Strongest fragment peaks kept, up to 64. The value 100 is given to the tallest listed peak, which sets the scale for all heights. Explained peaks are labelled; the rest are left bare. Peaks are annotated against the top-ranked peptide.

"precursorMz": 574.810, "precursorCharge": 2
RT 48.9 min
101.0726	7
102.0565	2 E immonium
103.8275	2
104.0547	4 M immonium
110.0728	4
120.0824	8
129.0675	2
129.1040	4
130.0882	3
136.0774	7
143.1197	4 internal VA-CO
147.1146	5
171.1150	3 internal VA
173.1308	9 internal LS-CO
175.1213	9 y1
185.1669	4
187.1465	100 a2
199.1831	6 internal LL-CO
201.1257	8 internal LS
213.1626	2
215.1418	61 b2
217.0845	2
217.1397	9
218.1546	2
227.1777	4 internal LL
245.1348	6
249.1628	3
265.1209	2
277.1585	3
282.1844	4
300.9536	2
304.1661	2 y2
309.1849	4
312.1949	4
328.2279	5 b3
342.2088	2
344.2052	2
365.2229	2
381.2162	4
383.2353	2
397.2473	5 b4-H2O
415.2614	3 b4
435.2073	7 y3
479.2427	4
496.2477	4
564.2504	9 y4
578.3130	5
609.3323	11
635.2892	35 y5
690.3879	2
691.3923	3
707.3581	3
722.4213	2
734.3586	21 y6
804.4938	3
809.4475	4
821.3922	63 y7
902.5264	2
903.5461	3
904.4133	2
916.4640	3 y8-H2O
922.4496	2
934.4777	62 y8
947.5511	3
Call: TLLSVAEMER, 0.99
Modifications: none | Stretches of unproven order: T1-L2

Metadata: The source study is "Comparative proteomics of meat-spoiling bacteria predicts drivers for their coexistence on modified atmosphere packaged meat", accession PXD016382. Digest: trypsin. Fragmentation: HCD; instrument: Q Exactive HF-X.